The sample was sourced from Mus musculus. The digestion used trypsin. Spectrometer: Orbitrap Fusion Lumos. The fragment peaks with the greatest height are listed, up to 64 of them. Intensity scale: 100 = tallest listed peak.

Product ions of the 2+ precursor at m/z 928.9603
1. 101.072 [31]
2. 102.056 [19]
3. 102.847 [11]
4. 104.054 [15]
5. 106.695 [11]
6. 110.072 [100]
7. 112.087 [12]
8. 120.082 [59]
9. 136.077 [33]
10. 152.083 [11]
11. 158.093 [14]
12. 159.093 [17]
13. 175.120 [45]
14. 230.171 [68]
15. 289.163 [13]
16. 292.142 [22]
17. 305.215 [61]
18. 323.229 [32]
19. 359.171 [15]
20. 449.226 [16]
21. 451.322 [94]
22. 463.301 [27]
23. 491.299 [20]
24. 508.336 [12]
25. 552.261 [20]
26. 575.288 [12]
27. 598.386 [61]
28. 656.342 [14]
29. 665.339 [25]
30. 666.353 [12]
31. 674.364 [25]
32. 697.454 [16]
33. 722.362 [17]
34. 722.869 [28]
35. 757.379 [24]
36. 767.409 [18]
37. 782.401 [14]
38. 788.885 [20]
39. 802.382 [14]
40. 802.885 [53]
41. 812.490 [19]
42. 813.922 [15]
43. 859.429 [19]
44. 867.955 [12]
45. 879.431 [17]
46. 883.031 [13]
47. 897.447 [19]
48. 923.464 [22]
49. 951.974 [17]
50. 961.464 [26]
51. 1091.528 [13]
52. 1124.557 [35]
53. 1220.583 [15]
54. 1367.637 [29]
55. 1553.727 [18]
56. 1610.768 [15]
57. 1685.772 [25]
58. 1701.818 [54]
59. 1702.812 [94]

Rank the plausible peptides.
  [TMTpro]-WFEEASEVAQSNR | secure, 99%

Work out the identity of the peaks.
- tag ion, 305.215
- imm F, 120.082
- y1, 175.120
- imm Q, 101.072
- a1, 463.301
- y9, 961.464
- y6, 674.364
- b1, 491.299
- imm E, 102.056
- b3, 767.409
- imm W, 159.093
- y3-NH3, 359.171
- y6-H2O, 656.342
- y1-NH3, 158.093
- y2, 289.163
- y5, 575.288
- imm R-NH3, 112.087

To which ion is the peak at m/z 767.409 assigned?
It is b3 at m/z 767.409: the first 3 residues (WFE), charge 1+.

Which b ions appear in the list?
b1 and b3.

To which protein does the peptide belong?
DDB1- and CUL4-associated factor 6 (Dcaf6, Q9DC22), residues 352 to 364.